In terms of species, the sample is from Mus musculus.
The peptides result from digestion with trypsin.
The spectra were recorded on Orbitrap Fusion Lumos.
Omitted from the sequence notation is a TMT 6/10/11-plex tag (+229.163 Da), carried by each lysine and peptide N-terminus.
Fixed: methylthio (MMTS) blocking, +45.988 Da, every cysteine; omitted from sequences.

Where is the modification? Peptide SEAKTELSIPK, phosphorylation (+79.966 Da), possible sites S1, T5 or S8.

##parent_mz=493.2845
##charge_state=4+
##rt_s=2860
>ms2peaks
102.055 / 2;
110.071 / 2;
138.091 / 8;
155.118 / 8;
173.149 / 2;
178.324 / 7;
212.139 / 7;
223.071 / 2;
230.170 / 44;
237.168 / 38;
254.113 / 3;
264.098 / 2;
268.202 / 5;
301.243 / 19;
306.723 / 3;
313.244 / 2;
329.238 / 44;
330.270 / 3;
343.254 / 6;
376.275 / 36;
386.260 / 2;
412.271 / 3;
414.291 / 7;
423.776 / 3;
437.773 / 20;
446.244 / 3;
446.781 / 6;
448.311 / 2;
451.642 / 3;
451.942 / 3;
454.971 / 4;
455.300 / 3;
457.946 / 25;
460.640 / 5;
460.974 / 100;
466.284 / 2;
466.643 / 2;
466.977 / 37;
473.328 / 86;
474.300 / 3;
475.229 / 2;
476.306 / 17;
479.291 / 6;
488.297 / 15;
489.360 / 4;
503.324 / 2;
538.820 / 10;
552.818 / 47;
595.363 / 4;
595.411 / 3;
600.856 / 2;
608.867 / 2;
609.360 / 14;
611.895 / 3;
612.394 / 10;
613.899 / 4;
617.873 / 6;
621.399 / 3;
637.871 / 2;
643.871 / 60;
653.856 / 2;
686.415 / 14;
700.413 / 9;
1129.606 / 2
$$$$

S8, not T5, is consistent with b5++ at 488.297, b6++ at 552.818 and b7++ at 609.360. The assignment to S8 agrees with b4++ at 437.773, b5++ at 488.297 and b6++ at 552.818, while the assignment to S1 does not. The modification sits at S8, so the peptide is SEAKTELS[Phospho]IPK.

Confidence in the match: 0.99
Assignments:
ion	m/z
y1	376.275
y2	473.328
y2++	237.168
b2	446.244
b4++	437.773
b5++	488.297
b6++	552.818
b7++	609.360
b5-H2O++	479.291
b8-H3PO4++	643.871
b9-H3PO4++	700.413
immonium E	102.055
cleaved tag	230.170